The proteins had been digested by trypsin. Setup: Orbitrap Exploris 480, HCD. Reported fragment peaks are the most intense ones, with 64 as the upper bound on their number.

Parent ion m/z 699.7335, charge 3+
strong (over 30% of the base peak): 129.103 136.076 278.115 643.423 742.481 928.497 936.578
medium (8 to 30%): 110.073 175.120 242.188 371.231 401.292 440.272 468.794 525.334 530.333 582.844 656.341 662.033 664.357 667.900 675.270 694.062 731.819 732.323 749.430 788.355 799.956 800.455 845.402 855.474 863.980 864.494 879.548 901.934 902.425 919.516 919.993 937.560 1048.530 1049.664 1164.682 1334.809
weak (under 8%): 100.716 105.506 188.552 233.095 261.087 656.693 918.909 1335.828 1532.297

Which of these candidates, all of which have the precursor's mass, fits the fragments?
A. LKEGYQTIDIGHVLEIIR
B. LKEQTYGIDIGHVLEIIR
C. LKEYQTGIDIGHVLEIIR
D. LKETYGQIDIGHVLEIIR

Candidate B: LKEQTYGIDIGHVLEIIR. Match counts for b and y ions: 18 for A, 21 for B, 19 for C and 18 for D.

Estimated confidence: very strong, 99%
Ions assigned: 110.073 -> immonium H, 136.076 -> immonium Y, 175.120 -> y1, 242.188 -> b2, 371.231 -> b3, 401.292 -> y3, 440.272 -> y7(2+), 468.794 -> y8(2+), 525.334 -> y9(2+), 530.333 -> y4, 582.844 -> y10(2+), 643.423 -> y5, 667.900 -> y12(2+), 694.062 -> precursor-NH3(3+), 742.481 -> y6, 749.430 -> y13(2+), 799.956 -> y14(2+), 855.474 -> y15-NH3(2+), 863.980 -> y15(2+), 879.548 -> y7, 919.516 -> y16-H2O(2+), 919.993 -> y16-NH3(2+), 928.497 -> y16(2+), 936.578 -> y8, 1048.530 -> b9, 1049.664 -> y9, 1164.682 -> y10, 1334.809 -> y12